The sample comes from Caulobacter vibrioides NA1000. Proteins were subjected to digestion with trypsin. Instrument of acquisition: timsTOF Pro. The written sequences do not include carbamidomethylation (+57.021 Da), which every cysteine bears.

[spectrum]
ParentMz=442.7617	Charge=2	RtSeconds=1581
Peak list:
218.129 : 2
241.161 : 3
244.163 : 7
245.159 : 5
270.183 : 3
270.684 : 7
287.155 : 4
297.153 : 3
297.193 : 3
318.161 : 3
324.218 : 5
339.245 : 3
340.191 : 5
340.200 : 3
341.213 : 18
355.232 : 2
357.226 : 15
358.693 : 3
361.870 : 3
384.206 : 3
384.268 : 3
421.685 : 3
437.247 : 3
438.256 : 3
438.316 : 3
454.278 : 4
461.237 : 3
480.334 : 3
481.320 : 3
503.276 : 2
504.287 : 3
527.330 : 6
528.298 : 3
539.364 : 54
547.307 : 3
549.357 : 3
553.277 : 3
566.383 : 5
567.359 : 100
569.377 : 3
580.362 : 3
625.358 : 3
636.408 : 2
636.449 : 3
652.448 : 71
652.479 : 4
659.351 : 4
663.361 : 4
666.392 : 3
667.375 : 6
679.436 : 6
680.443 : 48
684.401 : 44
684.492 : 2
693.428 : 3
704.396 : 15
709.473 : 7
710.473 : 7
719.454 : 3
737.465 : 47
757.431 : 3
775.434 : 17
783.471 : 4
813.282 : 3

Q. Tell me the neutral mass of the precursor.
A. Using (m/z − 1.00728) × 2, the mass is 883.509 Da.

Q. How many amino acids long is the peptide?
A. Number of residues: 8.

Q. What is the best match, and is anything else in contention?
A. TVRPILGE, 99%

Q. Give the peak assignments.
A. 318.161 -> y3, 340.200 -> b3-NH3, 357.226 -> b3, 437.247 -> b4-NH3, 454.278 -> b4, 528.298 -> y5, 539.364 -> a5, 567.359 -> b5, 652.448 -> a6, 666.392 -> y6-H2O, 667.375 -> y6-NH3, 680.443 -> b6, 684.401 -> y6, 709.473 -> a7, 719.454 -> b7-H2O, 737.465 -> b7, 783.471 -> y7